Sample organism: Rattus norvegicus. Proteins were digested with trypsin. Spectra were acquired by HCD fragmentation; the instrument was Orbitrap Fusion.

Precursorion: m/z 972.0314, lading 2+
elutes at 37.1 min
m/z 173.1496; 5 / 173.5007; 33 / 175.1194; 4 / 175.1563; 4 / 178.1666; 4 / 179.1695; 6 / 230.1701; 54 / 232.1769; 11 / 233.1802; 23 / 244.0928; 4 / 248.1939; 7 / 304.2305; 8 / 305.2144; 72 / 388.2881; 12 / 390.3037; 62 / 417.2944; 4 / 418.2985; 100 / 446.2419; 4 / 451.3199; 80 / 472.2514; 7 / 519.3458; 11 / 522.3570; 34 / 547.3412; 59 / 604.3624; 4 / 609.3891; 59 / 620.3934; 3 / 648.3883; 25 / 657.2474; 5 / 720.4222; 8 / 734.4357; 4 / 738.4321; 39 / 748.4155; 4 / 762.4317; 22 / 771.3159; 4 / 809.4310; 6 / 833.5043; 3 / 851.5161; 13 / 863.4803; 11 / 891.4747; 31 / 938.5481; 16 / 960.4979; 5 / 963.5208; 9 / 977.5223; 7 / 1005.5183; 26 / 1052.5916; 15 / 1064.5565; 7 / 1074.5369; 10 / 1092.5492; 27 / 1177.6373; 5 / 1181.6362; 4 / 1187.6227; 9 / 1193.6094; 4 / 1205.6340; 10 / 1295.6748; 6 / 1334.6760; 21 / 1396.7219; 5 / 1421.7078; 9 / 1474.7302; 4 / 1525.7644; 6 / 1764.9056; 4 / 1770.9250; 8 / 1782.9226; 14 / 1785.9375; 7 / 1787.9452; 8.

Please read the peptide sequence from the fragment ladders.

In neutral form, the 2+ precursor at m/z 972.0314 has a mass of 1942.048 Da.

y ladder from the C-terminus, baseline water + proton = 19.018:
y1 451.3199: +432.3021 = K(+304.21)
y2 522.3570: +71.0371 = A
y3 609.3891: +87.0321 = S
y4 738.4321: +129.0430 = E
y5 851.5161: +113.0840 = L/I
y6 938.5481: +87.0320 = S
y7 1052.5916: +114.0435 = N
y8 1181.6362: +129.0446 = E
y9 1295.6748: +114.0386 = N
y10 1396.7219: +101.0471 = T
y11 1525.7644: +129.0425 = E
Whole peptide (MH+) minus the last y ion: 417.29 = L/I with the terminal +304.21

b series, N-terminal residue first, counted from a proton (1.007):
b1 418.2985: +417.2912 = L/I with the terminal +304.21
b2 547.3412: +129.0427 = E
b3 648.3883: +101.0471 = T
b4 762.4317: +114.0434 = N
b5 891.4747: +129.0430 = E
b6 1005.5183: +114.0436 = N
b7 1092.5492: +87.0309 = S
b8 1205.6340: +113.0848 = L/I
b9 1334.6760: +129.0420 = E
b10 1421.7078: +87.0318 = S
Step from the final b ion to the whole peptide (MH+ - H2O): 503.34 = possibly A + K(+304.21) (order not shown)

This spectrum was matched to (+304.21)-IETNENSLESAK(+304.21), which has a computed mass of 1942.050 Da. Note that the steps do not separate L from I.

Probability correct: 99%
Annotation: 244.0928 internal NE; 305.2144 tag ion; 390.3037 a1; 418.2985 b1; 451.3199 y1; 519.3458 a2; 522.3570 y2; 547.3412 b2; 609.3891 y3; 620.3934 a3; 648.3883 b3; 720.4222 y4-H2O; 734.4357 a4; 738.4321 y4; 762.4317 b4; 833.5043 y5-H2O; 851.5161 y5; 863.4803 a5; 891.4747 b5; 938.5481 y6; 963.5208 precursor-NH3^2; 977.5223 a6; 1005.5183 b6; 1052.5916 y7; 1064.5565 a7; 1074.5369 b7-H2O; 1092.5492 b7; 1177.6373 a8; 1181.6362 y8; 1187.6227 b8-H2O; 1205.6340 b8; 1295.6748 y9; 1334.6760 b9; 1396.7219 y10; 1421.7078 b10; 1474.7302 b11-H2O; 1525.7644 y11